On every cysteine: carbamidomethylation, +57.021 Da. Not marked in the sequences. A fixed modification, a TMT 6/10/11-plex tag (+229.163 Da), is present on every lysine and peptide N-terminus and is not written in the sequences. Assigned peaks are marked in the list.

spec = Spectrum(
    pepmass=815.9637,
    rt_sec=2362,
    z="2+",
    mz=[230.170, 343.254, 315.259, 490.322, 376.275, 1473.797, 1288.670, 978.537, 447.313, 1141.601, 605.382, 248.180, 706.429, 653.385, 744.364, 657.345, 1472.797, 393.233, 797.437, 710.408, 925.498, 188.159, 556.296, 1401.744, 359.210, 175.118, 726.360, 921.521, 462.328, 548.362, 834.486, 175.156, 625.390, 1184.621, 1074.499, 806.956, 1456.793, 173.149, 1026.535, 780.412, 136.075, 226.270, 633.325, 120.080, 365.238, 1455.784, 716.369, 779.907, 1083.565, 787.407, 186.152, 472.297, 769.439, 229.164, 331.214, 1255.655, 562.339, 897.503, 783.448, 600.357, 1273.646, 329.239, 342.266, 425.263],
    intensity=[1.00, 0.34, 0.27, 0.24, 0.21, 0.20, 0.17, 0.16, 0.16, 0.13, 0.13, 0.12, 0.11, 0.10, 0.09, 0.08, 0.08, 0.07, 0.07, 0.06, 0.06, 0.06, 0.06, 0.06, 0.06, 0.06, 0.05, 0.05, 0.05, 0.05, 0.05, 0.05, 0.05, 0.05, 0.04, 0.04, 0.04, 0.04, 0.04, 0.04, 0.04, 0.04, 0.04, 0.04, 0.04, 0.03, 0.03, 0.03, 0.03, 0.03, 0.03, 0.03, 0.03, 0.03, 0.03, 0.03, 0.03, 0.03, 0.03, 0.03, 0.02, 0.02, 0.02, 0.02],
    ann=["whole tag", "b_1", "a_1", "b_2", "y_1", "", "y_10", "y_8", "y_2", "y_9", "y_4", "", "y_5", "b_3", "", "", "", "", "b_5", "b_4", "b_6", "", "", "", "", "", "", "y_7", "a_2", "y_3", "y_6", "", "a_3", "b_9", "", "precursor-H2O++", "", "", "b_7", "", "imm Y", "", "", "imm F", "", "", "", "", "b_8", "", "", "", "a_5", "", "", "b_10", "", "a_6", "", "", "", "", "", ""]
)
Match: IFYGSQTGTAK
Match confidence: confident
Modified residues: only the fixed ones; Elemental formula: C69[13C]8H121N15[15N]2O21; Monoisotopic mass: 1629.9132 Da; Error: -0.2 ppm; Explained intensity: 69%; Cleavages seen: 10 of 10; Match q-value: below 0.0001; Source protein: S-adenosyl-L-methionine-dependent tRNA 4-demethylwyosine synthase TYW1 (TYW1, Q9NV66); Location: 81-91; Species: Homo sapiens; Residues whose order the peaks leave open: none

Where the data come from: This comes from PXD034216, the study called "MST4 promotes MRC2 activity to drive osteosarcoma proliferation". Source species: Homo sapiens. Conditions of this sample: strain: SaOS-2; material: osteosarcoma cells; tmt mix: MST4 overexpression and empty vector control, three replicates each. Proteolytic enzyme: trypsin. Acquired on Orbitrap Fusion with HCD.